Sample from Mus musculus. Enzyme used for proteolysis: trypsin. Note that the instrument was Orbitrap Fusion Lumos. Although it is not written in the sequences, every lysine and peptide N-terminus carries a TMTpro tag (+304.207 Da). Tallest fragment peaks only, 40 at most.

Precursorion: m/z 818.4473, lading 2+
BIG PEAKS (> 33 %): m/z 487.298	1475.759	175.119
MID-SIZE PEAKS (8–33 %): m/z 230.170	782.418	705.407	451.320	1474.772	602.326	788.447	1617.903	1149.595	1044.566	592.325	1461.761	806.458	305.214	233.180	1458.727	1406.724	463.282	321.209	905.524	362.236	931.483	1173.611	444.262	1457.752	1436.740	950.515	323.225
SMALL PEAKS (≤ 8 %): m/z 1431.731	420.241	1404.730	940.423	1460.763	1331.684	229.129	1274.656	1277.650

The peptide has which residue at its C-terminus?
That is arginine (R).

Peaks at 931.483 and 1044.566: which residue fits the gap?
For a gap of 113.083, the match is leucine or isoleucine (L/I), with residue mass 113.084.

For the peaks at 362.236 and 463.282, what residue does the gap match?
The difference is 101.046, which corresponds to threonine (T), residue mass 101.048.

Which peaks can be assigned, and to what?
ion	m/z
y(4)	487.298
y(1)	175.119
b(4)	705.407
y(5)	602.326
b(5)-18	788.447
b(8)	1149.595
y(9)	1044.566
b(3)	592.325
b(11)	1461.761
b(5)	806.458
whole tag	305.214
b(2)	463.282
b(6)	905.524
b(1)	362.236
y(8)	931.483
y(10)	1173.611
y(2)-17	229.129
y(11)	1274.656
b(9)	1277.650

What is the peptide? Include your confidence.
1. GTEITVEDQLAR, 99%

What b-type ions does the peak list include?
b1, b2, b3, b4, b5, b6, b8, b9 and b11.

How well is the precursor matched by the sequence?
With a calculated m/z of 818.4473, the error comes to 0.0 ppm.

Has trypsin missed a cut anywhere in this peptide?
No.

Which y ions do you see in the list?
y1, y4, y5, y8, y9, y10 and y11.